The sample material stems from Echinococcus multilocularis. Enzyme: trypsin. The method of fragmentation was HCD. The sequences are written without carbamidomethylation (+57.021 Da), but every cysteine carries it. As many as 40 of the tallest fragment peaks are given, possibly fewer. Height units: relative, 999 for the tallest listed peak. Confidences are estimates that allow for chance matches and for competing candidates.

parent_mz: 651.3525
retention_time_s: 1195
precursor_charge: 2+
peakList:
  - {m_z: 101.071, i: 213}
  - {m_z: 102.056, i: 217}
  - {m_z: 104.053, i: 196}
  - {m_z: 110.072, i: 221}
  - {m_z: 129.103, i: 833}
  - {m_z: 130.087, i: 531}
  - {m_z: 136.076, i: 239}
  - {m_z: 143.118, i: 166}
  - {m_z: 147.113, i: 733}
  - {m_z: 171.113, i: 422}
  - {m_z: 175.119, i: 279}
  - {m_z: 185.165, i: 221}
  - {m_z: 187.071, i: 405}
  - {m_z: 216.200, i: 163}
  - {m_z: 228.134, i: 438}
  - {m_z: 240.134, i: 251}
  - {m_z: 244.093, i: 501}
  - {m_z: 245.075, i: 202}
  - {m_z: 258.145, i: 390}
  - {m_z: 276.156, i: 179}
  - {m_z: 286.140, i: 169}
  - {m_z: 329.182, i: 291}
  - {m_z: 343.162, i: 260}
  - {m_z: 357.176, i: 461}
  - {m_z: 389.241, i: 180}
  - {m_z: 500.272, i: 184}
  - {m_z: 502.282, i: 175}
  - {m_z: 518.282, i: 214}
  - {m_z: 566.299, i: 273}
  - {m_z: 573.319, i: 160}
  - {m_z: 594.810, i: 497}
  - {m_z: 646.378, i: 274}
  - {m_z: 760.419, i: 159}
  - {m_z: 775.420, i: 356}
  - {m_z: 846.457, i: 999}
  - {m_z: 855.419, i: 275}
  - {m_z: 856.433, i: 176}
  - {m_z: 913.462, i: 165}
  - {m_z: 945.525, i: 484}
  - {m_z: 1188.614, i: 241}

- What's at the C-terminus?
  K (lysine).

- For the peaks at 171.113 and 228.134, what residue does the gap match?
  Spacing 57.021 -> glycine (G), residue mass 57.021.

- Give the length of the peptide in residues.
  Peptide length = 12 residues.

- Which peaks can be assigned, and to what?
  147.113 y1, 276.156 y2, 389.241 y3, 518.282 y4, 646.378 y5, 775.420 y6, 846.457 y7, 945.525 y8, 566.299 y10^2+, 1188.614 y11, 594.810 y11^2+, 171.113 b2, 228.134 b3, 357.176 b4, 913.462 b9, 129.103 y1-18, 130.087 y1-17, 258.145 y2-18, 500.272 y4-18, 143.118 a2, 329.182 a4, 187.071 internal GE, 244.093 internal GGE, 286.140 internal GEV, 343.162 internal GGEV, 102.056 imm E

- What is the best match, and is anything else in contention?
  LGGEVAEKELEK - firm, 99%

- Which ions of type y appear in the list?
  y1, y2, y3, y4, y5, y6, y7, y8, y10 and y11.